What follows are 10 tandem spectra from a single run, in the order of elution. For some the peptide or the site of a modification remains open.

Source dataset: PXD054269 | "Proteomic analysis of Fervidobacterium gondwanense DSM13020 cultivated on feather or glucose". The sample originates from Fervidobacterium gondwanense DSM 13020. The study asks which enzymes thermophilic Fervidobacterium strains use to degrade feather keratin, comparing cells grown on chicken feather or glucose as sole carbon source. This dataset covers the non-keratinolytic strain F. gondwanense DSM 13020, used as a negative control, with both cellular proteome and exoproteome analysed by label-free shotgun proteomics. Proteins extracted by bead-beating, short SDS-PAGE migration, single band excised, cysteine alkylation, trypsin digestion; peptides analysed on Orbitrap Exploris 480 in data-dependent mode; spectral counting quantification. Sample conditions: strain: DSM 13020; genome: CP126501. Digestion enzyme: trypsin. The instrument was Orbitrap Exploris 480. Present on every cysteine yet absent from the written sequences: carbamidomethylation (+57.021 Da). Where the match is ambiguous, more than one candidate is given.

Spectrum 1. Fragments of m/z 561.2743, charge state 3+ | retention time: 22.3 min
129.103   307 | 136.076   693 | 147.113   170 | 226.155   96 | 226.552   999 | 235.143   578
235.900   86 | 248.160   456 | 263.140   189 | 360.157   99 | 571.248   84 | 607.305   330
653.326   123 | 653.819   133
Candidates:
1) YVNPKDDDKPFDTK 90%
Monoisotopic mass: 1680.7995 Da | Mass error: +0.9 ppm | Bonds covered: 5 of 13 | Species: Fervidobacterium gondwanense
Fragment assignments: 147.113 -> y1, 248.160 -> y2, 607.305 -> y5, 653.326 -> y11++, 263.140 -> b2, 129.103 -> y1-H2O, 360.157 -> b3-NH3, 235.143 -> a2, 226.155 -> int PK, 136.076 -> immonium Y

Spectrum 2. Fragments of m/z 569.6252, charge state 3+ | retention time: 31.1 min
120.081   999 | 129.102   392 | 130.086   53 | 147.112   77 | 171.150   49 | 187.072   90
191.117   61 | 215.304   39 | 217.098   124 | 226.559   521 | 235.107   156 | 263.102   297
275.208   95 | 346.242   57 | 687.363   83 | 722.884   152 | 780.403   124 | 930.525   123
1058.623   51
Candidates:
1) FDAGEEKNDLELAKK 99%
Monoisotopic mass: 1705.8523 Da | Mass error: +0.9 ppm | Bonds covered: 8 of 14 | Species: Fervidobacterium gondwanense
Fragment assignments: 147.112 -> y1, 275.208 -> y2, 346.242 -> y3, 930.525 -> y8, 1058.623 -> y9, 687.363 -> y12++, 722.884 -> y13++, 780.403 -> y14++, 263.102 -> b2, 129.102 -> y1-H2O, 130.086 -> y1-NH3, 235.107 -> a2, 187.072 -> int DA, 120.081 -> immonium F

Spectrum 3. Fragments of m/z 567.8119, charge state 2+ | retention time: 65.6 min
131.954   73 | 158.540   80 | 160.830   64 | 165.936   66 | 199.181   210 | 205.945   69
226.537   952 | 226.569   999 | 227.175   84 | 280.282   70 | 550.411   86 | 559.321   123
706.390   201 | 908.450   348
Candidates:
1) ILSDFPSLSR 90%
Monoisotopic mass: 1133.6081 Da | Mass error: +1.0 ppm | Bonds covered: 3 of 9 | Species: Fervidobacterium gondwanense
Fragment assignments: 559.321 -> y5, 706.390 -> y6, 908.450 -> y8, 227.175 -> b2, 199.181 -> a2

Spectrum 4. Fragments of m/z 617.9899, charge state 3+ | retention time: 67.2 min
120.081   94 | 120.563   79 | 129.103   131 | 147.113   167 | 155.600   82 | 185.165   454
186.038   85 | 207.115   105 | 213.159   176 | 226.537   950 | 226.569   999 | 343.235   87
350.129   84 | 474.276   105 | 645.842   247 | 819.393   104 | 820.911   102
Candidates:
1) VLAYDPFVKETDMPVK 90%
Monoisotopic mass: 1850.9488 Da | Mass error: -0.5 ppm | Bonds covered: 6 of 15 | Species: Fervidobacterium gondwanense
Fragment assignments: 147.113 -> y1, 343.235 -> y3, 474.276 -> y4, 819.393 -> y7, 645.842 -> y11++, 213.159 -> b2, 129.103 -> y1-H2O, 185.165 -> a2, 120.081 -> immonium F

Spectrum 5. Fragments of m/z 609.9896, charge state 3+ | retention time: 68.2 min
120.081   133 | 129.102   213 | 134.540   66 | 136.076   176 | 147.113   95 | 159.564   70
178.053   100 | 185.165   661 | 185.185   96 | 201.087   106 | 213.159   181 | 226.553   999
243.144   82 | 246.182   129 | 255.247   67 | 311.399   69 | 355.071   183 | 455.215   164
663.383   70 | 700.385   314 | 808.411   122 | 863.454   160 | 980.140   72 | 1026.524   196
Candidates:
1) LVAEFNKYYPDIEVK 90%
Monoisotopic mass: 1826.9455 Da | Mass error: +0.8 ppm | Bonds covered: 6 of 14 | Species: Fervidobacterium gondwanense
Fragment assignments: 147.113 -> y1, 246.182 -> y2, 700.385 -> y6, 863.454 -> y7, 1026.524 -> y8, 808.411 -> y13++, 213.159 -> b2, 129.102 -> y1-H2O, 185.165 -> a2, 201.087 -> int AE, 243.144 -> int NK, 455.215 -> int PDIE, 120.081 -> immonium F, 136.076 -> immonium Y

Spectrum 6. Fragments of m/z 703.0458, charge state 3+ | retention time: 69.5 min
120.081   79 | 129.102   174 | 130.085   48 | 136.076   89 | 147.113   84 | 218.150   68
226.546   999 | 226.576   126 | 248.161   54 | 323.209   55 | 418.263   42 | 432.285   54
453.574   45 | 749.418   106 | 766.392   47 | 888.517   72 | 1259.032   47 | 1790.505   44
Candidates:
1) YGFKNPPKTWDELVTIAK 90%
Monoisotopic mass: 2106.1150 Da | Mass error: +0.3 ppm | Bonds covered: 5 of 17 | Species: Fervidobacterium gondwanense
Fragment assignments: 147.113 -> y1, 218.150 -> y2, 432.285 -> y4, 888.517 -> y8, 749.418 -> y13++, 129.102 -> y1-H2O, 130.085 -> y1-NH3, 323.209 -> int PPK, 120.081 -> immonium F, 136.076 -> immonium Y

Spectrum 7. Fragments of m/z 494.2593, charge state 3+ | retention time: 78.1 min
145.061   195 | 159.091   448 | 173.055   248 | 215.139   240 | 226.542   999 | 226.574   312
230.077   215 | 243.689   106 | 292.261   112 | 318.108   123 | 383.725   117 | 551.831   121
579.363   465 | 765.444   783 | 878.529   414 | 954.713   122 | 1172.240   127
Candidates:
1) DGGMEIIWYIRK 90%
Monoisotopic mass: 1479.7544 Da | Mass error: +1.1 ppm | Bonds covered: 5 of 11 | Species: Fervidobacterium gondwanense
Fragment assignments: 579.363 -> y4, 765.444 -> y5, 878.529 -> y6, 173.055 -> b2, 230.077 -> b3, 551.831 -> y8-H2O++, 145.061 -> a2, 159.091 -> immonium W

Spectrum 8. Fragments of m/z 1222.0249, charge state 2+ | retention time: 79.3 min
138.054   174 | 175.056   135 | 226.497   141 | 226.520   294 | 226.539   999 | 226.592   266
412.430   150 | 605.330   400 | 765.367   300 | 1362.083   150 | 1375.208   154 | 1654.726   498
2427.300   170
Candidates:
1) VDEATCIGCGVCENLCPDVFK 60%
Fragment assignments: 605.330 -> y5, 765.367 -> y6, 1654.726 -> y14

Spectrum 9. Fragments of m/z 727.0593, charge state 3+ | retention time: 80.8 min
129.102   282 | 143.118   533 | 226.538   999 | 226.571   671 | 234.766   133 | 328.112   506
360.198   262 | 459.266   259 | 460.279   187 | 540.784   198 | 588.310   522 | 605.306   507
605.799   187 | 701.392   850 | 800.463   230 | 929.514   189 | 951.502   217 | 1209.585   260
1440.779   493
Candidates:
1) AVPDDLKPLTAEEVLEVANR 90%
Monoisotopic mass: 2178.1532 Da | Mass error: +1.3 ppm | Bonds covered: 7 of 19 | Species: Fervidobacterium gondwanense
Fragment assignments: 360.198 -> y3, 459.266 -> y4, 588.310 -> y5, 701.392 -> y6, 800.463 -> y7, 929.514 -> y8, 1440.779 -> y13, 143.118 -> a2, 328.112 -> int PDD

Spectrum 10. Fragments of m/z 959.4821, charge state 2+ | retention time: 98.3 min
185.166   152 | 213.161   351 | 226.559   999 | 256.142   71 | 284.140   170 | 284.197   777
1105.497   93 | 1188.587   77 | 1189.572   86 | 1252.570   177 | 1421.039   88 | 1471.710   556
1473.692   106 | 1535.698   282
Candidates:
1) IVAVPWFTDAGM(+15.99)LYYR 90%
Monoisotopic mass: 1916.9495 Da | Mass error: +0.1 ppm | Bonds covered: 5 of 15 | Species: Fervidobacterium gondwanense
Fragment assignments: 1105.497 -> y9, 1252.570 -> y10, 1535.698 -> y12, 213.161 -> b2, 284.197 -> b3, 185.166 -> a2, 256.142 -> int PW-CO, 284.140 -> int PW